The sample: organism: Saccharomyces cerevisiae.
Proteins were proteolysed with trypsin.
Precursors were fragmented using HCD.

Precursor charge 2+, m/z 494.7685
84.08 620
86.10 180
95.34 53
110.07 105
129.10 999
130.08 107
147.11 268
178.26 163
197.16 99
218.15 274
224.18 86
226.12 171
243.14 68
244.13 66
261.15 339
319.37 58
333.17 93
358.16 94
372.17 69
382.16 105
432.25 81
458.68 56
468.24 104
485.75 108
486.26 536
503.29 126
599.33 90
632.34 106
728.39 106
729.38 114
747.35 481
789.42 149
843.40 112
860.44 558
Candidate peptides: {"KLDELENK": "90%"}
Modifications: none
Share of listed intensity explained: 73%
Backbone bonds with an ion: 6 of 7
Observed mass: 987.522 Da
Residues the ladder does not order: D3-E4
Identified fragments:
147.11  y1
261.15  y2
503.29  y4
747.35  y6
860.44  y7
486.26  b4
599.33  b5
728.39  b6
129.10  y1-H2O
130.08  y1-NH3
244.13  y2-NH3
243.14  y4-H2O 2+
843.40  y7-NH3
224.18  b2-H2O
468.24  b4-H2O
358.16  int(LDE)
84.08  imm K-NH3
86.10  imm L/I